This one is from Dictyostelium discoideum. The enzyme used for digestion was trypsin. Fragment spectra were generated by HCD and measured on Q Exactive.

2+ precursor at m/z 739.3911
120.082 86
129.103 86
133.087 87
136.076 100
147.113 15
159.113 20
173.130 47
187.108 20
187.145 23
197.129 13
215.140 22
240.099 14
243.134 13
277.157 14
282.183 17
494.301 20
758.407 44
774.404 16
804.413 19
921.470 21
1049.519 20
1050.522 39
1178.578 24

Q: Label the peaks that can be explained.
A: imm(F) 120.082 | y1-H2O 129.103 | imm(Y) 136.076 | y1 147.113 | a2 159.113 | b2 187.108 | int IE-CO 215.140 | int IE 243.134 | y2-NH3 277.157 | b3-H2O 282.183 | y4 494.301 | y6 758.407 | y7 921.470 | y8 1049.519 | y9 1178.578

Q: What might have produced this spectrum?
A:
1. VSIEQYYTSLFK - 0.99